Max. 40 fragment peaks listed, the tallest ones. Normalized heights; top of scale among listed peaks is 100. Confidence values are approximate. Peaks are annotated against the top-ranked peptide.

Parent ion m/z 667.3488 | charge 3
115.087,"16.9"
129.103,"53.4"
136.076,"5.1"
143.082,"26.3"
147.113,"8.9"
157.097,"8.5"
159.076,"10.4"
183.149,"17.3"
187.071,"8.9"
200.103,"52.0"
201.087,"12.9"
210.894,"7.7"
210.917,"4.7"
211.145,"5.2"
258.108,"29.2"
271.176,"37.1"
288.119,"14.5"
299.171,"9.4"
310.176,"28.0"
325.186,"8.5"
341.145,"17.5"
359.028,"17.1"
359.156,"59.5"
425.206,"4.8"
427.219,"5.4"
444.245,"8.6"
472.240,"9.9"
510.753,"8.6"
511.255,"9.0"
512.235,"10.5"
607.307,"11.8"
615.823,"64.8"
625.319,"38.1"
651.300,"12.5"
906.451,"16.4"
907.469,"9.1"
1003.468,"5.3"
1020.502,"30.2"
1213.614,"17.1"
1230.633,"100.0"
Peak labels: 147.113 is y1 +K | 906.451 is y8 | 1020.502 is y9 +N | 510.753 is y9^2 | 1230.633 is y11 +PI | 615.823 is y11^2 | 143.082 is b2 +AA | 200.103 is b3 +G | 299.171 is b4 +V | 129.103 is y1-H2O | 1003.468 is y9-NH3 | 1213.614 is y11-NH3 | 607.307 is y11-NH3^2 | 115.087 is a2 | 271.176 is a4 | 157.097 is GV internal | 159.076 is TG internal | 183.149 is IP-CO internal | 187.071 is GE internal | 201.087 is EA internal | 211.145 is IP internal | 258.108 is GEA internal | 288.119 is TGE internal | 325.186 is PIN internal | 359.156 is TGEA internal | 511.255 is y9^2+i
Ranking:
1) AAGVTGEAIPINGGTNHVH(cam)K, 20%
2) AAGVTGEAIPINGGTNH(cam)VHK, 20%
Precursor neutral mass: 1999.025 Da

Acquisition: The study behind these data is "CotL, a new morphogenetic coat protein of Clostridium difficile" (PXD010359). The sample was taken from Clostridioides difficile 630. Recorded for this sample: strain: 630; material: spores; extract: total spore proteins, urea 8 M. Proteins were digested with trypsin. Precursors were fragmented using HCD; instrument: Q Exactive HF.